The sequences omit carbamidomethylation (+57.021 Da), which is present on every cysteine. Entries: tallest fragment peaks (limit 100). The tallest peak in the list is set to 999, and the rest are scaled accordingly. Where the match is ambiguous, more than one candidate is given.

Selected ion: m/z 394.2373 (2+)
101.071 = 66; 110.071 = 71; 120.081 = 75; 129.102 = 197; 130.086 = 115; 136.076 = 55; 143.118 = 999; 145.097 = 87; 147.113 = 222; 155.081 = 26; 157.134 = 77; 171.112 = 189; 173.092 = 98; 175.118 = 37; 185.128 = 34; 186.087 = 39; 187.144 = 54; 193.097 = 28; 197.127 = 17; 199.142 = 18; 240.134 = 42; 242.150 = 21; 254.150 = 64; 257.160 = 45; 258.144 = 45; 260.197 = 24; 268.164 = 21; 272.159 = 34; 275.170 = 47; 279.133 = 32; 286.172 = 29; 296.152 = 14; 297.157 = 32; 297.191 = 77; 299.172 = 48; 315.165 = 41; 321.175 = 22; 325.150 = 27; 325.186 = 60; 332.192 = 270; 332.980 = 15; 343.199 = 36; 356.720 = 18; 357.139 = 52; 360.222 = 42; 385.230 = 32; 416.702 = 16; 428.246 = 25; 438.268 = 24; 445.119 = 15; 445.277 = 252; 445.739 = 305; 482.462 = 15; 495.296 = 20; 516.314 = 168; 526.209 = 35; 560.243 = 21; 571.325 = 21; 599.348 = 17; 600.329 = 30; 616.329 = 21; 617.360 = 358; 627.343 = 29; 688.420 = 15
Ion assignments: -
Candidate peptides: no reliable match
Observed mass: 786.460 Da

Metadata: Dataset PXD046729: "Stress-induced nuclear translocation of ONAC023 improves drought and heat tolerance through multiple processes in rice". The sample was obtained from Oryza sativa. Sample conditions: strain: Zhonghua 11 (japonica); material: seedlings; extract: anti-FLAG immunoprecipitation, in-gel trypsin digest. These spectra were measured on LTQ Orbitrap Velos.